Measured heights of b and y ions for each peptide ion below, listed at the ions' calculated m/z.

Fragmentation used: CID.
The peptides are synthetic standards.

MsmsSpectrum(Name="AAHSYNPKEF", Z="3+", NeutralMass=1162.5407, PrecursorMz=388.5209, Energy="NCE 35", mass_to_charge=[143.08, 166.09, 184.09, 212.12, 260.64, 265.62, 280.14, 295.13, 317.66, 322.64, 367.17, 371.17, 399.20, 423.22, 435.22, 442.71, 499.74, 511.24, 520.28, 530.24, 546.76, 634.32, 644.28, 741.33, 797.38, 869.43, 884.41], rel_int=[1, 10, 1, 1, 39, 2, 1, 1, 6, 27, 1, 3, 1, 4, 5, 1, 31, 2, 100, 13, 3, 3, 12, 1, 1, 1, 1], ion=["b(2)", "y(1)", "b(4) 2+", "y(3) 2+", "y(4) 2+", "b(5) 2+", "b(3)", "y(2)", "y(5) 2+", "b(6) 2+", "b(4)", "b(7) 2+", "y(6) 2+", "y(3)", "b(8) 2+", "y(7) 2+", "b(9) 2+", "y(8) 2+", "y(4)", "b(5)", "y(9) 2+", "y(5)", "b(6)", "b(7)", "y(6)", "b(8)", "y(7)"])

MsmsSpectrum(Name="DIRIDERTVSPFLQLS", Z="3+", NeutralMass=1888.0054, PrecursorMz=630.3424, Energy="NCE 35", mass_to_charge=[219.13, 229.12, 307.17, 347.19, 371.69, 385.22, 449.74, 460.28, 498.30, 500.26, 549.80, 574.33, 593.31, 613.33, 638.85, 696.36, 704.40, 715.38, 752.90, 771.92, 791.43, 830.95, 835.95, 887.50, 890.50, 892.49, 898.47, 991.55, 999.52, 1147.65, 1185.62, 1542.83], rel_int=[3, 1, 1, 1, 1, 1, 1, 1, 1, 1, 3, 1, 5, 4, 1, 1, 2, 11, 1, 18, 1, 1, 100, 1, 1, 8, 1, 1, 1, 1, 1, 1], ion=["y(2)", "b(2)", "b(5) 2+", "y(3)", "b(6) 2+", "b(3)", "b(7) 2+", "y(4)", "b(4)", "b(8) 2+", "b(9) 2+", "y(10) 2+", "b(10) 2+", "b(5)", "y(11) 2+", "y(12) 2+", "y(6)", "b(12) 2+", "y(13) 2+", "b(13) 2+", "y(7)", "y(14) 2+", "b(14) 2+", "y(15) 2+", "y(8)", "b(15) 2+", "b(7)", "y(9)", "b(8)", "y(10)", "b(10)", "b(13)"])

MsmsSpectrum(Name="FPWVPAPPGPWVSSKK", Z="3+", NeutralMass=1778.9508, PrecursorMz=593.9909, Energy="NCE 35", mass_to_charge=[181.62, 225.14, 245.13, 275.21, 362.24, 416.24, 431.21, 444.75, 449.27, 493.28, 530.28, 541.80, 548.34, 577.32, 625.85, 627.33, 675.38, 698.37, 734.42, 768.42, 795.42, 816.95, 817.43, 831.47, 888.49, 892.47, 949.49, 985.55, 1082.60, 1153.64, 1232.63, 1250.69, 1331.69, 1505.76], rel_int=[1, 1, 3, 1, 1, 5, 7, 1, 4, 4, 23, 48, 6, 9, 100, 17, 17, 24, 3, 29, 1, 2, 4, 4, 5, 1, 5, 11, 3, 1, 1, 1, 1, 1], ion=["y(3) 2+", "y(4) 2+", "b(2)", "y(2)", "y(3)", "y(7) 2+", "b(3)", "y(8) 2+", "y(4)", "y(9) 2+", "b(4)", "y(10) 2+", "y(5)", "y(11) 2+", "y(12) 2+", "b(5)", "y(13) 2+", "b(6)", "y(6)", "y(14) 2+", "b(7)", "y(15) 2+", "b(15) 2+", "y(7)", "y(8)", "b(8)", "b(9)", "y(9)", "y(10)", "y(11)", "b(11)", "y(12)", "b(12)", "b(14)"])

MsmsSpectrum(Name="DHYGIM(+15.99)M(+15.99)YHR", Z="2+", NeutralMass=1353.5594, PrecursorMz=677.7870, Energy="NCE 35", mass_to_charge=[253.09, 312.18, 385.16, 416.16, 470.21, 473.18, 475.24, 522.20, 551.74, 586.26, 590.73, 620.27, 622.28, 733.30, 769.31, 880.33, 882.40, 939.42, 1043.40, 1102.48, 1180.46], rel_int=[27, 5, 1, 38, 2, 6, 5, 1, 35, 16, 1, 100, 11, 4, 20, 4, 5, 57, 11, 47, 11], ion=["b(2)", "y(2)", "y(5) 2+", "b(3)", "y(7) 2+", "b(4)", "y(3)", "b(8) 2+", "y(8) 2+", "b(5)", "b(9) 2+", "y(9) 2+", "y(4)", "b(6)", "y(5)", "b(7)", "y(6)", "y(7)", "b(8)", "y(8)", "b(9)"])

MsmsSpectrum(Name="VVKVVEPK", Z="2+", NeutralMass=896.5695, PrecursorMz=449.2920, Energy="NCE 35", mass_to_charge=[147.11, 199.14, 244.17, 263.19, 286.18, 327.24, 350.22, 373.21, 376.24, 399.76, 426.31, 472.28, 525.38, 571.34, 654.42, 699.44, 751.47, 798.51], rel_int=[13, 16, 52, 27, 1, 12, 100, 16, 7, 32, 30, 29, 37, 55, 58, 92, 38, 4], ion=["y(1)", "b(2)", "y(2)", "b(5) 2+", "y(5) 2+", "b(3)", "y(6) 2+", "y(3)", "b(7) 2+", "y(7) 2+", "b(4)", "y(4)", "b(5)", "y(5)", "b(6)", "y(6)", "b(7)", "y(7)"])

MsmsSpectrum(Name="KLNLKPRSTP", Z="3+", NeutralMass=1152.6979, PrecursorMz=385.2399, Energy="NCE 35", mass_to_charge=[116.07, 217.12, 235.16, 242.19, 279.16, 299.21, 304.15, 343.20, 347.73, 356.23, 399.75, 456.77, 460.25, 469.30, 469.31, 513.31, 519.82, 557.30, 597.41, 685.40, 694.46, 798.48, 850.56, 912.53], rel_int=[16, 1, 1, 4, 17, 4, 1, 2, 18, 2, 3, 21, 3, 12, 12, 65, 22, 100, 3, 1, 1, 2, 1, 1], ion=["y(1)", "y(2)", "b(4) 2+", "b(2)", "y(5) 2+", "b(5) 2+", "y(3)", "y(6) 2+", "b(6) 2+", "b(3)", "y(7) 2+", "y(8) 2+", "y(4)", "b(8) 2+", "b(4)", "y(9) 2+", "b(9) 2+", "y(5)", "b(5)", "y(6)", "b(6)", "y(7)", "b(7)", "y(8)"])

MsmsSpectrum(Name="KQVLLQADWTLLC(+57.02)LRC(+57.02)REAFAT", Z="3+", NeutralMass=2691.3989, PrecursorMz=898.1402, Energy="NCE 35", mass_to_charge=[257.16, 338.17, 356.23, 391.25, 409.21, 469.31, 538.25, 562.29, 582.40, 592.33, 642.30, 694.35, 698.84, 705.41, 710.46, 755.39, 781.49, 785.43, 805.91, 854.38, 956.46, 991.98, 1010.48, 1056.01, 1078.08, 1082.60, 1112.55, 1123.57, 1142.61, 1169.10, 1178.12, 1183.65, 1218.63, 1251.66, 1282.66, 1283.60, 1287.18, 1296.73, 1396.68, 1409.82, 1509.77, 1569.85, 1610.81, 1682.93, 1796.89, 1839.03, 1982.96], rel_int=[1, 2, 2, 1, 1, 2, 1, 1, 5, 1, 2, 2, 2, 1, 3, 2, 4, 4, 4, 4, 13, 34, 1, 46, 2, 3, 61, 2, 1, 100, 1, 1, 77, 2, 48, 26, 2, 1, 1, 1, 1, 1, 1, 1, 1, 1, 1], ion=["b(2)", "y(3)", "b(3)", "b(7) 2+", "y(4)", "b(4)", "y(5)", "y(9) 2+", "b(5)", "b(10) 2+", "y(10) 2+", "y(6)", "y(11) 2+", "b(12) 2+", "b(6)", "y(12) 2+", "b(7)", "b(13) 2+", "y(13) 2+", "y(7)", "y(15) 2+", "y(16) 2+", "y(8)", "y(17) 2+", "b(17) 2+", "b(9)", "y(18) 2+", "y(9)", "b(18) 2+", "y(19) 2+", "b(19) 2+", "b(10)", "y(20) 2+", "b(20) 2+", "y(21) 2+", "y(10)", "b(21) 2+", "b(11)", "y(11)", "b(12)", "y(12)", "b(13)", "y(13)", "b(14)", "y(14)", "b(15)", "y(16)"])

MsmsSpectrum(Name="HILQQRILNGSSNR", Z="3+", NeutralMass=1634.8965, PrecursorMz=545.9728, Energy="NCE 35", mass_to_charge=[175.12, 232.12, 246.65, 251.15, 289.16, 317.65, 364.23, 374.19, 376.19, 388.73, 430.73, 445.27, 463.23, 492.29, 508.78, 520.25, 558.84, 572.81, 587.35, 620.35, 630.86, 634.29, 636.84, 674.38, 693.38, 731.40, 747.37, 749.93, 776.45, 860.46, 889.54, 1002.62, 1116.66, 1144.62, 1173.69], rel_int=[1, 1, 1, 9, 1, 1, 1, 1, 1, 2, 1, 1, 1, 1, 2, 2, 1, 2, 1, 1, 1, 3, 6, 1, 100, 1, 2, 26, 1, 1, 1, 1, 1, 1, 1], ion=["y(1)", "y(4) 2+", "b(4) 2+", "b(2)", "y(2)", "y(6) 2+", "b(3)", "y(7) 2+", "y(3)", "b(6) 2+", "y(8) 2+", "b(7) 2+", "y(4)", "b(4)", "y(9) 2+", "y(5)", "b(9) 2+", "y(10) 2+", "b(10) 2+", "b(5)", "b(11) 2+", "y(6)", "y(11) 2+", "b(12) 2+", "y(12) 2+", "b(13) 2+", "y(7)", "y(13) 2+", "b(6)", "y(8)", "b(7)", "b(8)", "b(9)", "y(10)", "b(10)"])

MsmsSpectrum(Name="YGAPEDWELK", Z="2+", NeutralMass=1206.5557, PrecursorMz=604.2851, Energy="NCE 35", mass_to_charge=[221.09, 260.20, 292.13, 389.18, 389.24, 458.72, 494.24, 518.22, 522.75, 575.32, 633.25, 690.35, 819.33, 819.39, 916.44, 948.37, 987.48, 1044.50, 1061.46], rel_int=[27, 5, 25, 2, 2, 43, 26, 1, 1, 5, 4, 3, 5, 5, 100, 4, 8, 6, 3], ion=["b(2)", "y(2)", "b(3)", "b(4)", "y(3)", "y(7) 2+", "y(8) 2+", "b(5)", "y(9) 2+", "y(4)", "b(6)", "y(5)", "b(7)", "y(6)", "y(7)", "b(8)", "y(8)", "y(9)", "b(9)"])

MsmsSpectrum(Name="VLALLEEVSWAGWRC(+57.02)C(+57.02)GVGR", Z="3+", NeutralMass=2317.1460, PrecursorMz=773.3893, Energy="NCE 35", mass_to_charge=[284.20, 331.21, 354.65, 388.23, 397.28, 432.70, 510.36, 525.74, 548.26, 554.25, 589.77, 639.41, 682.81, 708.29, 726.32, 768.45, 805.94, 840.38, 864.39, 867.52, 904.90, 954.55, 961.44, 994.48, 1044.01, 1050.47, 1072.52, 1107.49, 1110.05, 1140.63, 1211.67, 1268.69, 1364.61, 1454.77], rel_int=[6, 1, 1, 2, 10, 5, 13, 10, 4, 30, 28, 9, 34, 8, 39, 1, 5, 30, 2, 8, 100, 12, 77, 4, 12, 2, 5, 2, 3, 2, 6, 2, 1, 1], ion=["b(3)", "y(3)", "y(6) 2+", "y(4)", "b(4)", "y(7) 2+", "b(5)", "y(8) 2+", "y(5)", "y(9) 2+", "y(10) 2+", "b(6)", "y(11) 2+", "y(6)", "y(12) 2+", "b(7)", "b(14) 2+", "y(14) 2+", "y(7)", "b(8)", "y(15) 2+", "b(9)", "y(16) 2+", "b(17) 2+", "b(18) 2+", "y(8)", "b(19) 2+", "y(9)", "y(19) 2+", "b(10)", "b(11)", "b(12)", "y(11)", "b(13)"])

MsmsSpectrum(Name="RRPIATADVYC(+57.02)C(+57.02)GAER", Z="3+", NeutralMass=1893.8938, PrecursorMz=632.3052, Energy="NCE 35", mass_to_charge=[205.63, 262.18, 297.70, 304.16, 313.21, 348.22, 375.20, 376.64, 383.74, 410.26, 432.22, 441.25, 458.18, 490.79, 507.71, 523.35, 565.22, 572.32, 592.25, 594.38, 600.74, 651.27, 652.33, 686.78, 695.43, 732.35, 743.33, 752.28, 760.86, 766.47, 796.38, 860.90, 869.90, 881.50, 915.34, 980.56, 1014.41, 1129.44, 1143.63, 1200.48, 1301.52, 1303.66, 1372.56, 1582.70], rel_int=[1, 1, 2, 2, 2, 3, 2, 2, 3, 1, 10, 100, 3, 8, 4, 5, 3, 11, 11, 7, 28, 1, 4, 1, 2, 3, 3, 15, 4, 4, 6, 22, 4, 4, 14, 1, 31, 2, 1, 1, 1, 1, 1, 1], ion=["b(3) 2+", "b(4) 2+", "b(5) 2+", "y(2)", "b(2)", "b(6) 2+", "y(3)", "y(6) 2+", "b(7) 2+", "b(3)", "y(4)", "b(8) 2+", "y(7) 2+", "b(9) 2+", "y(8) 2+", "b(4)", "y(9) 2+", "b(10) 2+", "y(5)", "b(5)", "y(10) 2+", "y(11) 2+", "b(11) 2+", "y(12) 2+", "b(6)", "b(12) 2+", "y(13) 2+", "y(6)", "b(13) 2+", "b(7)", "b(14) 2+", "b(15) 2+", "y(15) 2+", "b(8)", "y(7)", "b(9)", "y(8)", "y(9)", "b(10)", "y(10)", "y(11)", "b(11)", "y(12)", "y(14)"])

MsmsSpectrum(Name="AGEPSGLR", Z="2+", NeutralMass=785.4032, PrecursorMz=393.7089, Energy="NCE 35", mass_to_charge=[129.07, 175.12, 216.63, 258.11, 265.16, 288.20, 329.68, 345.22, 355.16, 358.19, 432.26, 442.19, 499.21, 529.31, 612.30, 658.35, 715.37], rel_int=[18, 10, 1, 41, 20, 1, 11, 5, 2, 5, 5, 3, 1, 100, 2, 2, 1], ion=["b(2)", "y(1)", "y(4) 2+", "b(3)", "y(5) 2+", "y(2)", "y(6) 2+", "y(3)", "b(4)", "y(7) 2+", "y(4)", "b(5)", "b(6)", "y(5)", "b(7)", "y(6)", "y(7)"])

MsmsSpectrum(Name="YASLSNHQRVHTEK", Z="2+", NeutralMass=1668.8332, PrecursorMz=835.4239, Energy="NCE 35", mass_to_charge=[235.11, 276.16, 322.14, 377.20, 387.18, 514.26, 517.78, 529.26, 574.80, 578.80, 613.33, 618.32, 647.33, 674.86, 697.85, 718.37, 753.89, 762.37, 769.43, 773.36, 897.49, 901.42, 1034.55, 1057.52, 1148.59, 1156.59, 1235.62, 1293.64, 1394.69, 1435.74], rel_int=[1, 2, 8, 36, 2, 25, 2, 5, 9, 9, 25, 20, 27, 19, 28, 56, 81, 100, 29, 34, 34, 26, 27, 37, 20, 81, 22, 39, 4, 2], ion=["b(2)", "y(2)", "b(3)", "y(3)", "b(7) 2+", "y(4)", "y(8) 2+", "b(9) 2+", "y(9) 2+", "b(10) 2+", "y(5)", "y(10) 2+", "b(11) 2+", "y(11) 2+", "b(12) 2+", "y(12) 2+", "y(13) 2+", "b(13) 2+", "y(6)", "b(7)", "y(7)", "b(8)", "y(8)", "b(9)", "y(9)", "b(10)", "y(10)", "b(11)", "b(12)", "y(12)"])

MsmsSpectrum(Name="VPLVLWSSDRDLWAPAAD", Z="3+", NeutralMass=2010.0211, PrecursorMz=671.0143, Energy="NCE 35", mass_to_charge=[197.13, 205.08, 276.12, 310.21, 373.17, 409.28, 444.21, 522.36, 565.27, 577.32, 630.29, 634.84, 652.30, 691.38, 708.44, 743.37, 745.34, 784.42, 801.88, 819.94, 851.42, 858.40, 868.46, 882.51, 903.98, 907.96, 939.50, 956.48, 997.54, 1014.50, 1129.53, 1153.64, 1268.66, 1381.75, 1567.83, 1638.86], rel_int=[1, 3, 2, 1, 31, 2, 13, 4, 2, 6, 10, 12, 55, 7, 1, 2, 2, 43, 4, 100, 4, 4, 6, 4, 45, 3, 40, 6, 1, 1, 1, 1, 1, 1, 1, 1], ion=["b(2)", "y(2)", "y(3)", "b(3)", "y(4)", "b(4)", "y(5)", "b(5)", "y(10) 2+", "b(10) 2+", "y(6)", "b(11) 2+", "y(12) 2+", "b(12) 2+", "b(6)", "y(7)", "y(13) 2+", "b(13) 2+", "y(14) 2+", "b(14) 2+", "y(15) 2+", "y(8)", "b(15) 2+", "b(8)", "b(16) 2+", "y(16) 2+", "b(17) 2+", "y(17) 2+", "b(9)", "y(9)", "y(10)", "b(10)", "b(11)", "b(12)", "b(13)", "b(14)"])